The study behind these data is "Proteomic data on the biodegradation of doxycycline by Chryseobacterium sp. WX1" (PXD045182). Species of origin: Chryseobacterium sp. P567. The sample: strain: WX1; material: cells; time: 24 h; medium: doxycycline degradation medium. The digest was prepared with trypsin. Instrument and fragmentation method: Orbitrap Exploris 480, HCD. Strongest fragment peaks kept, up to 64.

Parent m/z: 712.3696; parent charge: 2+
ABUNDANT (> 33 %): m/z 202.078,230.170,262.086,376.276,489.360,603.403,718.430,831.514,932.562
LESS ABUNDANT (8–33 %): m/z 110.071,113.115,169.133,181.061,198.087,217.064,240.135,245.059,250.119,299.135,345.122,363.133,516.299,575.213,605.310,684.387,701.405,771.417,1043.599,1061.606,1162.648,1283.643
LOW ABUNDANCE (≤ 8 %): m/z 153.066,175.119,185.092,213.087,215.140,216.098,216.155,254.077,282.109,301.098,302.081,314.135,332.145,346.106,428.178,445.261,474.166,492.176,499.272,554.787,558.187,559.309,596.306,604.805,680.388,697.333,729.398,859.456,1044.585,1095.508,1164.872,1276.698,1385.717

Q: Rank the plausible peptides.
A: M(ox)NTETIDNIK(tmt)
Probability: 0.99
Other contenders: none

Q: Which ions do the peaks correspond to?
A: 198.087 b2-64; 215.140 int(TI); 216.098 int(NT); 230.170 intact tag; 245.059 b2-17; 262.086 b2; 299.135 b3-64; 314.135 int(TET-18); 332.145 int(TET); 345.122 b3-18; 346.106 b3-17; 363.133 b3; 376.276 y1; 428.178 b4-64; 474.166 b4-18; 489.360 y2; 492.176 b4; 575.213 b5-18; 603.403 y3; 701.405 y4-17; 718.430 y4; 831.514 y5; 932.562 y6; 1043.599 y7-18; 1044.585 y7-17; 1061.606 y7; 1162.648 y8; 1276.698 y9

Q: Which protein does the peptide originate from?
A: Cyclohexane-1-carbonyl-CoA dehydrogenase (EG352_02810, A0A3G5Z578, Chryseobacterium indologenes), residues 1 to 10 (shared; other genes: 3).

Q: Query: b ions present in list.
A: b2, b3 and b4.